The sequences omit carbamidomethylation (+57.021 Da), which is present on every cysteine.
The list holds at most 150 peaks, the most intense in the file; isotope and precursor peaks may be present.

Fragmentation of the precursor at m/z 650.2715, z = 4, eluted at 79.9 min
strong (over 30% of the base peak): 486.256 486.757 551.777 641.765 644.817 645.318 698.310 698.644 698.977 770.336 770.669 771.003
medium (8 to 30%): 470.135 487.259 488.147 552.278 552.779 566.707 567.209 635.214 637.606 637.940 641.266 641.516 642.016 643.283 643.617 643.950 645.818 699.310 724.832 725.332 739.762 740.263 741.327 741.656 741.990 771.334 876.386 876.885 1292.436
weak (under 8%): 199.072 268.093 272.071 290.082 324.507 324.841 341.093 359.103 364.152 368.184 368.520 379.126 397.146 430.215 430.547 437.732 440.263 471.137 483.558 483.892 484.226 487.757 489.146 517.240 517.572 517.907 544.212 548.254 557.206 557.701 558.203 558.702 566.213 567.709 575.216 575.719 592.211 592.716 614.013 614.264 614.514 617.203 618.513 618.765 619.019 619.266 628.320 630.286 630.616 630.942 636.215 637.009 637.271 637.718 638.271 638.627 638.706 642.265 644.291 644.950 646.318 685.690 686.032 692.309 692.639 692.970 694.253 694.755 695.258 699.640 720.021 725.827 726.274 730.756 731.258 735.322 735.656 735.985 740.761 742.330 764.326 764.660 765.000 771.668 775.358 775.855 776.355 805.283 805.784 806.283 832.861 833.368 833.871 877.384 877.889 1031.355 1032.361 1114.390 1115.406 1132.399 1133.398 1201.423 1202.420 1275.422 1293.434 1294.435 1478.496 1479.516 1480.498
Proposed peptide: ECSEFGHSDTCWMPGQSSPSRR
Probability correct: 99%
Molecular formula: C105H156N34O38S3; Mass error: +3.3 ppm; Explained intensity: 73%; Bonds covered: 11 of 21; Protein match: Protocadherin 1 (Pcdh1, F7BJK1); Position in protein: 962-983; Neutral mass: 2597.057 Da; Order not shown by the fragments: E1-C2, F5-G6, S8-D9, G15-R22
Labelled peaks:
437.732,y8++
486.256,y9++
324.507,y9+++
551.777,y10++
368.184,y10+++
644.817,y11++
430.215,y11+++
724.832,y12++
483.558,y12+++
775.358,y13++
517.240,y13+++
876.386,y15++
630.286,y16+++
698.310,y18+++
741.327,y19+++
770.336,y20+++
290.082,b2+
272.071,b2-H2O+
359.103,b3-H2O+
488.147,b4-H2O+
635.214,b5-H2O+
1031.355,b9-H2O+
1132.399,b10-H2O+
566.707,b10-H2O++
1292.436,b11-H2O+
739.762,b12-H2O++
805.283,b13-H2O++
364.152,internal SEF
397.146,internal GHSD
575.216,internal CWMP
324.841,y9+++ isotope
368.520,y10+++ isotope
430.547,y11+++ isotope
483.892,y12+++ isotope
484.226,y12+++ 2nd isotope
486.757,y9++ isotope
487.259,y9++ 2nd isotope
487.757,y9++ 3rd isotope
489.146,b4-H2O+ isotope
517.572,y13+++ isotope
517.907,y13+++ 2nd isotope
552.278,y10++ isotope
552.779,y10++ 2nd isotope
567.209,b10-H2O++ isotope
567.709,b10-H2O++ 2nd isotope
630.616,y16+++ isotope
636.215,b5-H2O+ isotope
645.318,y11++ isotope
645.818,y11++ 2nd isotope
646.318,y11++ 3rd isotope
698.644,y18+++ isotope
698.977,y18+++ 2nd isotope
699.310,y18+++ 3rd isotope
725.332,y12++ isotope
725.827,y12++ 2nd isotope
740.263,b12-H2O++ isotope
740.761,b12-H2O++ 2nd isotope
741.656,y19+++ isotope
741.990,y19+++ 2nd isotope
742.330,y19+++ 3rd isotope
770.669,y20+++ isotope
771.003,y20+++ 2nd isotope
771.334,y20+++ 3rd isotope
775.855,y13++ isotope
776.355,y13++ 2nd isotope
805.784,b13-H2O++ isotope
806.283,b13-H2O++ 2nd isotope
876.885,y15++ isotope
877.384,y15++ 2nd isotope
877.889,y15++ 3rd isotope
1032.361,b9-H2O+ isotope
1133.398,b10-H2O+ isotope
1293.434,b11-H2O+ isotope
1294.435,b11-H2O+ 2nd isotope

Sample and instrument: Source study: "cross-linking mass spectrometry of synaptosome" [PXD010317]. Organism of origin: Mus musculus. Sample details: run type: fraction series; strain: C57BL/6; material: cerebellum; extract: synaptosome fraction; treatment: DSSO cross-linking; fraction: SCX fraction 19. Proteins were proteolysed with trypsin. Instrument = LTQ Orbitrap Elite; fragmentation = CID.